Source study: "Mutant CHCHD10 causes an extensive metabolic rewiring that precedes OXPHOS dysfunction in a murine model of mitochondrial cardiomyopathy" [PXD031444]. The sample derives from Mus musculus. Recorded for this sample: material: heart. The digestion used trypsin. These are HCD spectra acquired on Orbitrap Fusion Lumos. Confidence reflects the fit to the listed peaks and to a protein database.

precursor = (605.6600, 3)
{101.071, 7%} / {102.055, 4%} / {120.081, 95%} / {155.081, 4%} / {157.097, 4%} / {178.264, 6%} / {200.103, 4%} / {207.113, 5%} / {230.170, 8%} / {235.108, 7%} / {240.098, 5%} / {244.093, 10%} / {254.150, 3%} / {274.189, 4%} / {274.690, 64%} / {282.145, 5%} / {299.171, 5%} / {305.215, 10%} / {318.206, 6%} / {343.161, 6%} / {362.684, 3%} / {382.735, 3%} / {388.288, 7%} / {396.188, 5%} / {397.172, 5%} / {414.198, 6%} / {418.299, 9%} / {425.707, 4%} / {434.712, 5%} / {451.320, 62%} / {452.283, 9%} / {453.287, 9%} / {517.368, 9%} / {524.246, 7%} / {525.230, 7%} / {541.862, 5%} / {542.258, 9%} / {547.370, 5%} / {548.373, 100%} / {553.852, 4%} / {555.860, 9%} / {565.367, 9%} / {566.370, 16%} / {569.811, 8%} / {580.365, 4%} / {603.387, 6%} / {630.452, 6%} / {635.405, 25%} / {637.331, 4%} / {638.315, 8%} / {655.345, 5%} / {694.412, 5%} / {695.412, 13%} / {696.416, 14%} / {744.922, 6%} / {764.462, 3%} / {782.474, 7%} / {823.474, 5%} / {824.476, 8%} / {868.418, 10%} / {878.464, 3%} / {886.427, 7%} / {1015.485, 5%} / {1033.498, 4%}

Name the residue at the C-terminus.
Lysine, symbol K.

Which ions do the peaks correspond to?
m/z 451.320: y1 +K[+304.2071]
m/z 548.373: y2 +P
m/z 274.690: y2++
m/z 635.405: y3 +S
m/z 318.206: y3++
m/z 782.474: y4 +F
m/z 200.103: b2 +QA
m/z 299.171: b3 +V
m/z 414.198: b4 +D
m/z 542.258: b5 +Q
m/z 655.345: b6 +I
m/z 886.427: b9 +SSG
m/z 1033.498: b10 +F
m/z 764.462: y4-H2O
m/z 382.735: y4-H2O++
m/z 282.145: b3-NH3
m/z 396.188: b4-H2O
m/z 397.172: b4-NH3
m/z 524.246: b5-H2O
m/z 525.230: b5-NH3
m/z 637.331: b6-H2O
m/z 638.315: b6-NH3
m/z 868.418: b9-H2O
m/z 1015.485: b10-H2O
m/z 101.071: a1
m/z 207.113: FS-CO internal
m/z 235.108: FS internal
m/z 244.093: DQ internal
m/z 343.161: VDQ internal
m/z 120.081: immonium F
m/z 305.215: cleaved tag

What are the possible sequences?
* QAVDQISSGFFSPK[+304.2071], secure

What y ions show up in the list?
y1, y2, y3 and y4.